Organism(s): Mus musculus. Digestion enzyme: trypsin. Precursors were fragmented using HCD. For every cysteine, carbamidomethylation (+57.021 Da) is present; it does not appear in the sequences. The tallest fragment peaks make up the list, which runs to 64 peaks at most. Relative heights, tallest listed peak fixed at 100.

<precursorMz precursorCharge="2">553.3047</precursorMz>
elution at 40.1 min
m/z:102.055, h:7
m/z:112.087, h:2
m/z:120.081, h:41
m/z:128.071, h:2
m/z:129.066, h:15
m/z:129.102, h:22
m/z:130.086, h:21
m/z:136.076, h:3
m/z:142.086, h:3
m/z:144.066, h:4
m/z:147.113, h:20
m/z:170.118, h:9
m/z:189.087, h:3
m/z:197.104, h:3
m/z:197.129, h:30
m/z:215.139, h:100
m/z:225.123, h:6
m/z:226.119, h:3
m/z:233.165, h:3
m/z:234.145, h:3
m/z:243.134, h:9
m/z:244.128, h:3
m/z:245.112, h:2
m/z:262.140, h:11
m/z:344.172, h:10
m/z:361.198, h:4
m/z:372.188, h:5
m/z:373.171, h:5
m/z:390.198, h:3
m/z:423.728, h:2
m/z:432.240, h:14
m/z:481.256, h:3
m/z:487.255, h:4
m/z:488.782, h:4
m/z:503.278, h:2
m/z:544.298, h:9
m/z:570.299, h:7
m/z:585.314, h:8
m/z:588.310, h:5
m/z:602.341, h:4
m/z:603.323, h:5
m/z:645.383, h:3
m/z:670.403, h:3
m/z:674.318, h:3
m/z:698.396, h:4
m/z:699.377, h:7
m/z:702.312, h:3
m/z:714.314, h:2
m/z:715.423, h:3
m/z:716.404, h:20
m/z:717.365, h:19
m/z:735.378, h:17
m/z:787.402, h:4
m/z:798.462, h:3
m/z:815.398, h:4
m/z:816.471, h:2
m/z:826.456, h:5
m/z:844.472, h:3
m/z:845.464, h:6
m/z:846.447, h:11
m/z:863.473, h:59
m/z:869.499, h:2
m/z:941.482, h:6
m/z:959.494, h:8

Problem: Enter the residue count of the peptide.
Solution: A total of 9 residues.

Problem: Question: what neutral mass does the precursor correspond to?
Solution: (m/z − 1.00728) × 2 = 1104.595 Da.

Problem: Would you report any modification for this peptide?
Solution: None.

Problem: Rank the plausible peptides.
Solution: EIFGRIQDK (confidence 99%)

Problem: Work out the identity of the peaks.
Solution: 147.11 = y(1) +K | 262.14 = y(2) +D | 503.28 = y(4) +IQ | 863.47 = y(7) +FGR | 432.24 = y(7) 2+ | 488.78 = y(8) 2+ +I | 243.13 = b(2) +EI | 390.20 = b(3) +F | 603.32 = b(5) +GR | 716.40 = b(6) +I | 844.47 = b(7) +Q | 959.49 = b(8) +D | 129.10 = y(1)-H2O | 130.09 = y(1)-NH3 | 244.13 = y(2)-H2O | 245.11 = y(2)-NH3 | 373.17 = y(3)-NH3 | 845.46 = y(7)-H2O | 846.45 = y(7)-NH3 | 423.73 = y(7)-NH3 2+ | 225.12 = b(2)-H2O | 372.19 = b(3)-H2O | 585.31 = b(5)-H2O | 698.40 = b(6)-H2O | 699.38 = b(6)-NH3 | 826.46 = b(7)-H2O | 941.48 = b(8)-H2O | 102.06 = a(1) | 215.14 = a(2) | 816.47 = a(7) | 544.30 = precursor-H2O 2+ | 361.20 = int. FGR | 112.09 = Imm-R-NH3 | 120.08 = Imm-F

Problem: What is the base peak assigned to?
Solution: Peak m/z 215.139 -> a(2): the first 2 residues (EI), charge 1+, minus CO.

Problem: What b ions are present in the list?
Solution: b2, b3, b5, b6, b7 and b8.